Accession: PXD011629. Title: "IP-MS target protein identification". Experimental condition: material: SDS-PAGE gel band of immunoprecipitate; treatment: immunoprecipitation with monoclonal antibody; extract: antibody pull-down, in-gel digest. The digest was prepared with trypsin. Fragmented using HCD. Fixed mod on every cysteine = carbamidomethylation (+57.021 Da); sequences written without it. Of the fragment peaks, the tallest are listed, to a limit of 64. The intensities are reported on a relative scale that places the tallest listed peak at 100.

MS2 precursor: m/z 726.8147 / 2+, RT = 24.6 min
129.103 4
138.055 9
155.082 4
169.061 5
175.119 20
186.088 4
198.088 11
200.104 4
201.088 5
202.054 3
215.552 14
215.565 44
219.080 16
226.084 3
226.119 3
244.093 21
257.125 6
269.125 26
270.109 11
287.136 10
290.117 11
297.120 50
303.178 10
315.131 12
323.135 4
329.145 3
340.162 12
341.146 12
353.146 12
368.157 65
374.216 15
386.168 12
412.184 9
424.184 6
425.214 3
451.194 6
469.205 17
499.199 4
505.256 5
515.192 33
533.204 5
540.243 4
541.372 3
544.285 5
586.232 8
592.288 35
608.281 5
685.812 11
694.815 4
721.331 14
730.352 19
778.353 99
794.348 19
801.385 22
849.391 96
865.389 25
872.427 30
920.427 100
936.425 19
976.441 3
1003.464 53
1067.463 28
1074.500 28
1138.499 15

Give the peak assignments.
y1 = 175.119, y2 = 303.178, y3 = 374.216, y4 = 505.256, y5 = 592.288, y6 = 721.331, y7 = 778.353, y8 = 849.391, y9 = 920.427, y10 = 1067.463, y11 = 1138.499, b3 = 244.093, b4 = 315.131, b5 = 386.168, b6 = 533.204, y10-CH4SO = 1003.464, y11-CH4SO = 1074.500, b2-H2O = 169.061, b3-H2O = 226.084, b4-H2O = 297.120, b5-H2O = 368.157, b6-CH4SO = 469.205, b6-H2O = 515.192, b7-CH4SO = 540.243, b7-H2O = 586.232, a4 = 287.136, prec-CH4SO++ = 694.815, internal-GGA = 186.088, internal-AQ = 200.104, internal-AM[Oxidation] = 219.080, internal-GGAA = 257.125, internal-AAM[Oxidation] = 290.117, internal-AAGE = 329.145

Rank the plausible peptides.
EGGAAM[Oxidation]AAGESMAQR [0.99]

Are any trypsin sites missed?
None present.